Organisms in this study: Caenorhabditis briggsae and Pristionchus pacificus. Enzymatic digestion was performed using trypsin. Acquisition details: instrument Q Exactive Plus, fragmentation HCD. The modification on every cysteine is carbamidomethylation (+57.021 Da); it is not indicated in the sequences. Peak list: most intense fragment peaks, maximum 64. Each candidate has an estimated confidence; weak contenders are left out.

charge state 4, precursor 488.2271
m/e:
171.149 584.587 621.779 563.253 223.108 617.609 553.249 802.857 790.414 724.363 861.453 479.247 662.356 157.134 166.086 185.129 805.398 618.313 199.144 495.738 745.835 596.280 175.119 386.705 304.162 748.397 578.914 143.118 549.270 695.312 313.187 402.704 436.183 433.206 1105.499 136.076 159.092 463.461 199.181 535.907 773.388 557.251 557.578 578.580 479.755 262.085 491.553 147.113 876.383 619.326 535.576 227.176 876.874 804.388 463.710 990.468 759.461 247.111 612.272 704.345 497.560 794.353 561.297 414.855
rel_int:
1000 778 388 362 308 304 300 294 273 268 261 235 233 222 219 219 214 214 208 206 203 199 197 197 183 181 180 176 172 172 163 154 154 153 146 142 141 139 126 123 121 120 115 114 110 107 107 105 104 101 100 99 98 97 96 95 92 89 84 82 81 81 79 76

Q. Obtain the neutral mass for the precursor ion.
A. 1948.879 Da [(m/z − 1.00728) × 4].

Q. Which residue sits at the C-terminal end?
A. R, that is, arginine.

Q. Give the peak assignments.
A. 175.12 (y1) | 304.16 (y2) | 433.21 (y3) | 561.30 (y4) | 618.31 (y5) | 402.70 (y6(2+)) | 990.47 (y8) | 495.74 (y8(2+)) | 1105.50 (y9) | 553.25 (y9(2+)) | 621.78 (y10(2+)) | 414.86 (y10(3+)) | 745.84 (y12(2+)) | 497.56 (y12(3+)) | 802.86 (y13(2+)) | 535.58 (y13(3+)) | 876.38 (y14(2+)) | 584.59 (y14(3+)) | 617.61 (y15(3+)) | 463.46 (y15(4+)) | 199.14 (b2) | 794.35 (y13-NH3(2+)) | 171.15 (a2) | 247.11 (int(VM[Oxidation])) | 262.09 (int(M[Oxidation]N)) | 159.09 (W immonium) | 463.71 (y15(4+) 13C) | 535.91 (y13(3+) 13C)

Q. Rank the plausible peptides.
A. VVM[Oxidation]NTFHN[Deamidated]GEWGKEER
Conf.: confident